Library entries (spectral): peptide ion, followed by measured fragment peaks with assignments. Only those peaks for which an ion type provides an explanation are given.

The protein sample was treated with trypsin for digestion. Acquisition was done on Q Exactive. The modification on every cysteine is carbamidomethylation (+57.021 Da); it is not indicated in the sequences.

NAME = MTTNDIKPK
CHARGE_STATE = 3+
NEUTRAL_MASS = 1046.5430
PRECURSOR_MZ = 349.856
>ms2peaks
[101.107,3] = immonium K
[104.053,58] = immonium M
[129.102,100] = y1-H2O
[130.086,55] = y1-NH3
[147.113,27] = y1
[205.101,6] = a2
[226.155,24] = y2-H2O
[227.137,2] = y2-NH3
[244.166,67] = y2
[331.126,14] = TND internal
[343.161,14] = NDI internal
[354.250,4] = y3-H2O
[372.261,22] = y3
[408.231,2] = y7(2+)
[432.172,3] = TTND internal
[485.348,9] = y4
[600.371,12] = y5
[697.389,4] = y6-NH3
[714.416,17] = y6
Reliability: very high, 99%

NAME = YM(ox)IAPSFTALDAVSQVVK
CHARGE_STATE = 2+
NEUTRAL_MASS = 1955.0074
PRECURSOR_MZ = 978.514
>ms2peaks
[120.082,13] = immonium F
[129.103,3] = y1-H2O
[136.076,28] = immonium Y
[147.113,3] = y1
[157.098,3] = PS-CO internal
[167.082,3] = PS-H2O internal
[185.093,4] = PS internal
[216.098,4] = SQ internal
[228.135,6] = QV internal
[233.132,3] = M(ox)I-CO internal
[246.182,3] = y2
[247.109,7] = b2-CH4SO
[261.128,7] = M(ox)I internal
[297.157,6] = VSQ-H2O internal
[300.157,3] = ALD internal
[311.107,100] = b2
[315.168,6] = VSQ internal
[332.164,11] = M(ox)IA internal
[360.196,6] = b3-CH4SO
[396.195,2] = a3
[424.191,38] = b3
[431.229,3] = b4-CH4SO
[433.208,5] = PSFT internal
[495.228,5] = b4
[504.246,5] = PSFTA internal
[560.342,15] = y5
[617.329,6] = PSFTAL internal
[659.410,6] = y6
[730.449,11] = y7
[845.479,8] = y8
[958.561,4] = y9
[1029.597,5] = y10
[1130.647,4] = y11
[1364.739,4] = y13
[1461.804,35] = y14
Reliability: very high, 99%